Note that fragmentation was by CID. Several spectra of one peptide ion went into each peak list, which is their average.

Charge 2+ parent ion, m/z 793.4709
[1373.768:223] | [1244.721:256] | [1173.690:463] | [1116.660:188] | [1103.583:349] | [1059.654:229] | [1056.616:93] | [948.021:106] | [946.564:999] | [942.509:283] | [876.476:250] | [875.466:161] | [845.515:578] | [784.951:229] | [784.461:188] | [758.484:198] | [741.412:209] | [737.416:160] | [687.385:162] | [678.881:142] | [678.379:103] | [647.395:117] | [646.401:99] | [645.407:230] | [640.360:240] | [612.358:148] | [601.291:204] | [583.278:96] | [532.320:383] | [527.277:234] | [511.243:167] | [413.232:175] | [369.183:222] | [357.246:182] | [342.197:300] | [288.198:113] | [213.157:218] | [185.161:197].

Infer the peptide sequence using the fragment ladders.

The precursor's neutral mass is 1584.927 Da, given m/z 793.4709 and charge 2+.

The y series goes from the C-terminus, and its starting value is water plus a proton (19.018):
y2 288.198: +269.180 = possibly L/I + R
y4 532.320: +244.122 = possibly F + P, or L/I + M
y5 645.407: +113.087 = L/I
y6 758.484: +113.077 = L/I
y7 845.515: +87.031 = S
y8 946.564: +101.049 = T
y9 1059.654: +113.090 = L/I
y10 1116.660: +57.006 = G
y11 1173.690: +57.030 = G
y12 1244.721: +71.031 = A
y13 1373.768: +129.047 = E
What remains between the final y ion and the whole peptide (MH+)? 212.17 = possibly L/I + V

b ladder, starting at 1.007 for a proton, read from the N-terminus:
b2 213.157: +212.150 = possibly L/I + V
b3 342.197: +129.040 = E
b4 413.232: +71.035 = A
b? 527.277: +114.045 = perhaps N, or G + G
b? 640.360: +113.083 = L/I
b? 741.412: +101.052 = T

What the steps support is [gap 212.150]EAGGLTSLL[gap 244.122][gap 269.180]; they leave the rest open. L stands for leucine or isoleucine, which have the same mass.

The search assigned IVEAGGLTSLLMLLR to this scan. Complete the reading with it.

IV accounts for the 212.150 gap (calc. 212.152).
ML accounts for the 244.122 gap (calc. 244.125).
LR accounts for the 269.180 gap (calc. 269.185).
Whole peptide: calculated 1584.927 Da, measured 1584.927.

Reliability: almost certain, 99%
Fragment matches: y(2) = 288.198, y(4) = 532.320, y(5) = 645.407, y(6) = 758.484, y(7) = 845.515, y(8) = 946.564, y(9) = 1059.654, y(10) = 1116.660, y(11) = 1173.690, y(12) = 1244.721, y(13) = 1373.768, y(13)^2 = 687.385, b(2) = 213.157, b(3) = 342.197, b(4) = 413.232, b(6) = 527.277, b(7) = 640.360, b(8) = 741.412, y(13)-18^2 = 678.379, y(13)-17^2 = 678.881, a(2) = 185.161, a(7) = 612.358, p-18^2 = 784.461, p-17^2 = 784.951, y(5) 13C = 646.401